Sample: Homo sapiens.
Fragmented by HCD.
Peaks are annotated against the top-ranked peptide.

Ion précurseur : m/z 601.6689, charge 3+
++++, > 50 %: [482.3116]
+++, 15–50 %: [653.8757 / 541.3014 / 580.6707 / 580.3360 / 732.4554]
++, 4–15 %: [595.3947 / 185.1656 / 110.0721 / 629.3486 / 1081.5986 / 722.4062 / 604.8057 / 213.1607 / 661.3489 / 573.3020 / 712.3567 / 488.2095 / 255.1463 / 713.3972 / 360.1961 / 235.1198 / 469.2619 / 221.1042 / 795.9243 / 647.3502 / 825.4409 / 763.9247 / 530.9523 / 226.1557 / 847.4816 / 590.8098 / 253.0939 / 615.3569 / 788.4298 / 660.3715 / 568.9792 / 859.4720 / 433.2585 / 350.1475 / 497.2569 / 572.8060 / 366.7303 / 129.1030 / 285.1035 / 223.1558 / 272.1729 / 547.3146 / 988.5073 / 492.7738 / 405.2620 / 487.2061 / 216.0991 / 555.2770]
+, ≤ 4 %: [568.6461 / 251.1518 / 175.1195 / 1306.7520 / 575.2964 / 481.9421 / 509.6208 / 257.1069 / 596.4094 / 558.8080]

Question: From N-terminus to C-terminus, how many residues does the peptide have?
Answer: 15 residues.

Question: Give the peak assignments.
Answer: 110.0721 = H immonium, 175.1195 = y1, 185.1656 = a2, 213.1607 = b2, 223.1558 = int(HI-CO), 226.1557 = int(PK), 235.1198 = int(HP), 251.1518 = int(HI), 253.0939 = int(HD), 255.1463 = y2-NH3, 257.1069 = int(M[+15.9949]H-CO), 272.1729 = y2, 285.1035 = int(M[+15.9949]H), 350.1475 = int(PHD), 360.1961 = b3, 366.7303 = y6²⁺, 433.2585 = b4-CH4SO, 469.2619 = a4, 481.9421 = y12³⁺, 482.3116 = y4, 487.2061 = int(PHDH), 492.7738 = y8²⁺, 497.2569 = b4, 530.9523 = y13³⁺, 541.3014 = y9²⁺, 568.6461 = y14³⁺, 568.9792 = y14³⁺ 13C, 575.2964 = int(PKPHD), 580.3360 = precursor-CH4SO³⁺, 580.6707 = precursor-CH4SO³⁺ 13C, 595.3947 = y5, 604.8057 = b10²⁺, 653.8757 = y11²⁺, 661.3489 = b11²⁺, 712.3567 = int(PKPHDH), 713.3972 = y12-H2O²⁺, 722.4062 = b6, 732.4554 = y6, 763.9247 = y13-CH4SO²⁺, 795.9243 = y13²⁺, 847.4816 = y7, 1081.5986 = y9, 1306.7520 = y11

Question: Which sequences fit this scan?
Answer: VLM[+15.9949]HPKPHDHIPLPR
Chance of being right: 99%